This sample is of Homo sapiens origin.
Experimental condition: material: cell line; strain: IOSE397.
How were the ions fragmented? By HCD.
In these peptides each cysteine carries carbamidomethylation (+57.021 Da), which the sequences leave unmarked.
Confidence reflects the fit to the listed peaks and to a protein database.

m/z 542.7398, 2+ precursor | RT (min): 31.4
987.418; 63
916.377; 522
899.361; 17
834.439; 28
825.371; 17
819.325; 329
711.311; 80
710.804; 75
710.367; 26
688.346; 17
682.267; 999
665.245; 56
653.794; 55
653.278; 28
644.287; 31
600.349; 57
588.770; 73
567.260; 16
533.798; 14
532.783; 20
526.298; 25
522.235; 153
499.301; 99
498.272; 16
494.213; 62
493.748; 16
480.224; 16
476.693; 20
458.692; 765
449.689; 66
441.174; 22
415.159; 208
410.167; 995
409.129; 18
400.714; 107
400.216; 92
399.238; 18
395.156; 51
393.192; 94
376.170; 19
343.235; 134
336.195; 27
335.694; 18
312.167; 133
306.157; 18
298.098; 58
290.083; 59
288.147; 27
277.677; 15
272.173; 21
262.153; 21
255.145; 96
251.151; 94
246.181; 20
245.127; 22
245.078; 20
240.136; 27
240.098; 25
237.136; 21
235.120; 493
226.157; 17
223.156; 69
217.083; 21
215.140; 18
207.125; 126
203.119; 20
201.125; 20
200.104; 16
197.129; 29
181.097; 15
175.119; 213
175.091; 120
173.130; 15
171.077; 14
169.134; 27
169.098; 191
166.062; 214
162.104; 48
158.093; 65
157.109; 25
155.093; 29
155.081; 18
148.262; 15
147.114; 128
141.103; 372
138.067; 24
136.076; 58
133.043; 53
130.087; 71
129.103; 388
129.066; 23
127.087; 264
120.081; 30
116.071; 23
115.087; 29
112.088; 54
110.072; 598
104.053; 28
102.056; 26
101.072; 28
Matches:
1. PAPHCEMSR (99%)
PTMs: only the fixed ones | Calculated mass: 1083.4590 Da | Intensity explained: 64% | Source protein: Tapasin (TAPBP, O15533) | Location: 87-95 | Observed mass: 1083.465 Da | Stretches of unproven order: none
Marked peaks: 102.06 is immonium E, 104.05 is immonium M, 110.07 is immonium H, 112.09 is immonium R-NH3, 133.04 is immonium C(cam), 141.10 is a2, 157.11 is y1-H2O, 158.09 is y1-NH3, 169.10 is b2, 175.12 is y1, 207.13 is int PH-CO, 235.12 is int PH, 245.13 is y2-NH3, 262.15 is y2, 290.08 is int CE, 298.10 is int HC, 306.16 is int APH, 376.17 is y3-NH3, 393.19 is y3, 410.17 is y6++, 449.69 is y7-H2O++, 458.69 is y7++, 494.21 is y8++, 522.24 is y4, 665.25 is y5-NH3, 682.27 is y5, 819.33 is y6, 899.36 is y7-NH3, 916.38 is y7, 987.42 is y8